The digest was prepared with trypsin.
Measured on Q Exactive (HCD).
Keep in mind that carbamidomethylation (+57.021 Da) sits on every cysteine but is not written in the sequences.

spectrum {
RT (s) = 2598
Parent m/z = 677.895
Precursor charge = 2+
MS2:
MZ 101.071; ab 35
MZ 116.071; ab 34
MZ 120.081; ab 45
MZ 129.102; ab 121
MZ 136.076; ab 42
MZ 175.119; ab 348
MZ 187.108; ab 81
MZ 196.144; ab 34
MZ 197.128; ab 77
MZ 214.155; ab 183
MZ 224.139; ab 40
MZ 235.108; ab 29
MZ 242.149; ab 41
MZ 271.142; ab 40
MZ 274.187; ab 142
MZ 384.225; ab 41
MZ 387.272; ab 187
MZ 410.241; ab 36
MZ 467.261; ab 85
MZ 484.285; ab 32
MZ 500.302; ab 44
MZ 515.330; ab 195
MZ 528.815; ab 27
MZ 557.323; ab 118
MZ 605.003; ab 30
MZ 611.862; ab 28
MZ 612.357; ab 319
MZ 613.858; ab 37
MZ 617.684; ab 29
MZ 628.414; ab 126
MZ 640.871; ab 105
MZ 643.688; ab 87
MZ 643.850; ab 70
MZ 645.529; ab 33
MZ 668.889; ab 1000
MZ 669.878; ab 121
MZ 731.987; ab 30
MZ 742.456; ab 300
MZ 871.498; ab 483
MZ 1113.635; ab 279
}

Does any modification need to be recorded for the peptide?
Yes, it bears a diglycine remnant of ubiquitin on K3.

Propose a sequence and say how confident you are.
QLK(gg)ENLQLVR
Match confidence: confident, 99%
Next best: none

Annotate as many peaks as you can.
precursor-H2O^2 = 668.89 | y7 = 871.50 | y1 = 175.12 | y6 = 742.46 | y8 = 1113.64 | y4 = 515.33 | y3 = 387.27 | a2 = 214.16 | y2 = 274.19 | y5 = 628.41 | y8^2 = 557.32 | b3-NH3 = 467.26 | b2 = 242.15 | b2-H2O = 224.14 | y9^2 = 613.86 | a1 = 101.07 | b3 = 484.29